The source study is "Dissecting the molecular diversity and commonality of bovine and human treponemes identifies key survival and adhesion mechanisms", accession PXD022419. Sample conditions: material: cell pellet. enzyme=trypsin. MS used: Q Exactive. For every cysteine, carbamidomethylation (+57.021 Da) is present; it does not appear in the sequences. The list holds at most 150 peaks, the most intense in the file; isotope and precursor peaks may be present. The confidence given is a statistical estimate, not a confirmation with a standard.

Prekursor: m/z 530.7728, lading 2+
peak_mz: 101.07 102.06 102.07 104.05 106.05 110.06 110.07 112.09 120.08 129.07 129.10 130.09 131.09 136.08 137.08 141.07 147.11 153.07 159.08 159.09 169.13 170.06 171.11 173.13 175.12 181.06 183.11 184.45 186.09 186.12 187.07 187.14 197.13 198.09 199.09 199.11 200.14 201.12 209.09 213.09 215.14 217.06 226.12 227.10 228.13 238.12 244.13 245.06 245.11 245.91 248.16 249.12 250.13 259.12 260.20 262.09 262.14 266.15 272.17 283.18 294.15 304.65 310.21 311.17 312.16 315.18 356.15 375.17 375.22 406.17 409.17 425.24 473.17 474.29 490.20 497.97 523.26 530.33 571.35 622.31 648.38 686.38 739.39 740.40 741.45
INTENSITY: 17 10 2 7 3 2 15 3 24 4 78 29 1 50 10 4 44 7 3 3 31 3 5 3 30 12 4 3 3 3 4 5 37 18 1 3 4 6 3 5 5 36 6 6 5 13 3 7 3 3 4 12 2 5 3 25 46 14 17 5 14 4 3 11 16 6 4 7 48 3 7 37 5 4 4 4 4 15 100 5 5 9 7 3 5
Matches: {"M(+15.99)NLDPVLDK": "99%"}
PTMs: oxidation on M1; Molecular formula: C45H77N11O16S; Theoretical neutral mass: 1059.5270 Da; Mass error: +3.8 ppm; Explained intensity: 48%; Cleavages seen: 7 of 8; Measured neutral mass: 1059.531 Da
Peak labels: 147.11 y1 | 262.14 y2 | 375.22 y3 | 474.29 y4 | 571.35 y5 | 686.38 y6 | 262.09 b2 | 375.17 b3 | 490.20 b4 | 129.10 y1-H2O | 130.09 y1-NH3 | 244.13 y2-H2O | 245.11 y2-NH3 | 198.09 b2-CH4SO | 245.06 b2-NH3 | 311.17 b3-CH4SO | 473.17 b4-NH3 | 310.21 int. PVL | 312.16 int. DPV | 425.24 int. LDPV | 104.05 imm M | 131.09 y1-NH3 isotope | 199.09 b2-CH4SO isotope